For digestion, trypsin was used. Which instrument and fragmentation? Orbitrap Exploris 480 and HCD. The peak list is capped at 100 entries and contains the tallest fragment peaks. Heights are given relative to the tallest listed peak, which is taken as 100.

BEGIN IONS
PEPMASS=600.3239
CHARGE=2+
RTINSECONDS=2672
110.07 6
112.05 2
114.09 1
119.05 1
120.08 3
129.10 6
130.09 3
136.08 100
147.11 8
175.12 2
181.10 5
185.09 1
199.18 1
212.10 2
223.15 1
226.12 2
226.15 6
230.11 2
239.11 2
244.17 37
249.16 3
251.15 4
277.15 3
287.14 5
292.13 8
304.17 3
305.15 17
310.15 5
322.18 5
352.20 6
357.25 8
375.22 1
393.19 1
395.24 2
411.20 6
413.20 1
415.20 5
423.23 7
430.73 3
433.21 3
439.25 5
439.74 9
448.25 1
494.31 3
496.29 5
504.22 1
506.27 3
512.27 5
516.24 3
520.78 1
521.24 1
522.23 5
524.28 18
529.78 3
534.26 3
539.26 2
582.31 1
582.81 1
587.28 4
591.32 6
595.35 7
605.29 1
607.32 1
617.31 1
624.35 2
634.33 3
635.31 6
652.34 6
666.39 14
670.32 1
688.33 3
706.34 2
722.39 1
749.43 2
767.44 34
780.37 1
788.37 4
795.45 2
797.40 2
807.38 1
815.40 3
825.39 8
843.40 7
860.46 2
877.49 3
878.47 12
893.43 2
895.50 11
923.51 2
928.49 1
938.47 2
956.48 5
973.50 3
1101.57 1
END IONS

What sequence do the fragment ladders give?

The uncharged mass of the precursor at m/z 600.3239 (2+) is 1198.633 Da.

Starting from water plus a proton (19.018), the y series reads from the C-terminus:
y1 147.11: +128.09 = K
y2 244.17: +97.06 = P
y3 357.25: +113.08 = L/I
y4 494.31: +137.06 = H
y5 595.35: +101.04 = T
y6 666.39: +71.04 = A
y7 767.44: +101.05 = T
y8 895.50: +128.06 = Q
Remainder from the last y ion to MH+: 304.14 = an open gap

b ladder, read from the N-terminal end, beginning with a proton (1.007):
b ion 305.15: +304.14 = an open gap
b ion 433.21: +128.06 = Q
b ion 534.26: +101.05 = T
b ion 605.29: +71.03 = A
b ion 706.34: +101.05 = T
b ion 843.40: +137.06 = H
b ion 956.48: +113.08 = L/I
What is left from the last b ion to MH+ less water: 225.15 = a gap that fits K + P (order open)

Combined: (304.14 Da)QTATHLPK. These steps give only the mass of each gap. I and L are not distinguished.

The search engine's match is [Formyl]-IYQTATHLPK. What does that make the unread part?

- [Formyl]-IY: calculated 304.142, observed 304.14
Whole peptide: calculated 1198.635 Da, measured 1198.633.

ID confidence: fairly confident, 85%
Annotation: immonium H 110.07, a1 114.09, y1-H2O 129.10, y1-NH3 130.09, immonium Y 136.08, y1 147.11, internal QT-H2O 212.10, internal HL-CO 223.15, y2-H2O 226.15, internal QT 230.11, internal TH 239.11, y2 244.17, internal HL 251.15, a2 277.15, b2-H2O 287.14, internal YQ 292.13, b2 305.15, internal ATH 310.15, internal THL 352.20, y3 357.25, y7-H2O^2 375.22, internal TATH 411.20, b7-H2O^2 413.20, b3-H2O 415.20, internal ATHL 423.23, b3 433.21, y8-H2O^2 439.25, y8-NH3^2 439.74, y8^2 448.25, y4 494.31, b4-H2O 516.24, y9-H2O^2 520.78, y9^2 529.78, b4 534.26, b5-H2O 587.28, parent-H2O^2 591.32, y5 595.35, b5 605.29, y6 666.39, b6-H2O 688.33, b6 706.34, y7-H2O 749.43, y7 767.44, a7 815.40, b7-H2O 825.39, b7 843.40, y8-H2O 877.49, y8-NH3 878.47, y8 895.50, a8 928.49, b8-H2O 938.47, b8 956.48